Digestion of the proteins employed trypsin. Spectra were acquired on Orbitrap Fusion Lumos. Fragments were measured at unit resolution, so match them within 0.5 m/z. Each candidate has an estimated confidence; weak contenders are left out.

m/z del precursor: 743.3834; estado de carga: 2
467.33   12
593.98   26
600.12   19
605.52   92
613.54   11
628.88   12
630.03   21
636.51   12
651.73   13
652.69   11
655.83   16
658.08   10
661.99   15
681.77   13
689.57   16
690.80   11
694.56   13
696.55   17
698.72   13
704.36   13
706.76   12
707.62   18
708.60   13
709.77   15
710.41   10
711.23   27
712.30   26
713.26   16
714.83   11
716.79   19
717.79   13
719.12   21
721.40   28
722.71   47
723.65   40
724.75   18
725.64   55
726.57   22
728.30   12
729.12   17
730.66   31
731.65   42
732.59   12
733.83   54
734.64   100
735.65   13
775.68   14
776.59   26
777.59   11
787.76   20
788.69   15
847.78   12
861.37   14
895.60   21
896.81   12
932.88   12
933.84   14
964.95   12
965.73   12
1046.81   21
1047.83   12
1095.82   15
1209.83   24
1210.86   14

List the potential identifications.
YIYGGHVAAYMLK 98%

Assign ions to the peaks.
- 696.55: y6
- 605.52: y11(2+)
- 861.37: b8
- 734.64: precursor-H2O(2+)

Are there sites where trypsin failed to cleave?
Zero.

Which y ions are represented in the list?
y6 and y11.

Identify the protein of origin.
Large ribosomal subunit protein uL18 C-terminal eukaryotes domain-containing protein (SELMODRAFT_144921, D8R9P8), residues 198 to 210 (other genes whose proteins hold it: 1).